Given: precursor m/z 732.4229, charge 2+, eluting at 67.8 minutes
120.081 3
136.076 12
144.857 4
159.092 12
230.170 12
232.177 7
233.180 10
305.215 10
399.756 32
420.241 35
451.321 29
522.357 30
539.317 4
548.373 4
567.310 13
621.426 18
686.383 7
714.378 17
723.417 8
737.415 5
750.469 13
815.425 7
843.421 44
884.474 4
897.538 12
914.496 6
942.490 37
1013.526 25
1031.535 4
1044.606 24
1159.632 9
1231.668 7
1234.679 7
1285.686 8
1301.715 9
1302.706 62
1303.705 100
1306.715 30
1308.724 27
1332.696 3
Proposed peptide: (+304.21)-DFFEVAK(+304.21)
Probability correct: 99%
PTMs: a TMTpro tag on the N-terminus and a TMTpro tag on K7; Elemental formula: C57[13C]14H108N10[15N]4O18; Mass error: -0.3 ppm; Explained intensity: 48%; Bond coverage: 6 of 6; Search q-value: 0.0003; Protein's organism: Mus musculus; Residues the ladder does not order: none
Fragment annotation:
immonium F	120.081
cleaved tag	305.215
b1	420.241
y1	451.321
y2	522.357
a2	539.317
b2	567.310
y3	621.426
a3	686.383
b3	714.378
precursor-H2O^2	723.417
y4	750.469
a4	815.425
b4	843.421
y5	897.538
a5	914.496
b5	942.490
b6	1013.526
y6	1044.606

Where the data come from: Source organism: Mus musculus. Recorded for this sample: extract: streptavidin-enriched biotinylated proteins; fraction: fraction 7. Proteolysis was carried out with trypsin. Fragmented using HCD.